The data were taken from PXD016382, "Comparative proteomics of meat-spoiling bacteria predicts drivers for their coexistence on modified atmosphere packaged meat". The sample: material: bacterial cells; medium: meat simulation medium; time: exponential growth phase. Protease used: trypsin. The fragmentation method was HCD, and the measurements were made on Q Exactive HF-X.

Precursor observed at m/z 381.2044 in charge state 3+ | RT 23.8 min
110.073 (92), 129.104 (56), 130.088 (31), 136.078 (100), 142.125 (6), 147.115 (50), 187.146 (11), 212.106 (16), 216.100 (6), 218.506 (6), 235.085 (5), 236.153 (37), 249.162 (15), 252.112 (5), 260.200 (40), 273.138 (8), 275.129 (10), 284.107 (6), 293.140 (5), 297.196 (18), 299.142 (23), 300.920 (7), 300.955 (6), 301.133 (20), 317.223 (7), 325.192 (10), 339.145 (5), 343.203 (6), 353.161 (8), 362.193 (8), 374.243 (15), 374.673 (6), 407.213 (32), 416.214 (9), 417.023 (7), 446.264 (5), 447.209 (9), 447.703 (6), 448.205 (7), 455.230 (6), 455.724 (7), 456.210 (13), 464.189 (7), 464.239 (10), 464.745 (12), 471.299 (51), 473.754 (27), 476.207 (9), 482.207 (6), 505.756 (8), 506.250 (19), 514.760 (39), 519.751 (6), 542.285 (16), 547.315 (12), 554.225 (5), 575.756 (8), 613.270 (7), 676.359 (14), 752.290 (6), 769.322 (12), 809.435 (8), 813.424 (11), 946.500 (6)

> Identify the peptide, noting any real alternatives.
LTNHETGEIK
Confidence in the match: 99%

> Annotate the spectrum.
m/z 147.115: y1
m/z 260.200: y2
m/z 446.264: y4
m/z 547.315: y5
m/z 676.359: y6
m/z 813.424: y7
m/z 407.213: y7++
m/z 464.239: y8++
m/z 514.760: y9++
m/z 129.104: y1-H2O
m/z 130.088: y1-NH3
m/z 455.230: y8-H2O++
m/z 455.724: y8-NH3++
m/z 505.756: y9-H2O++
m/z 506.250: y9-NH3++
m/z 187.146: a2
m/z 353.161: internal TNH
m/z 482.207: internal TNHE
m/z 110.073: Imm-H
m/z 464.745: y8++ isotope
Likely co-fragmented peptide: IYYHHSNHPGGLK/4 at m/z 381.45, with y3 317.223, y4 374.243, y5 471.299, y8 809.435, y9 946.500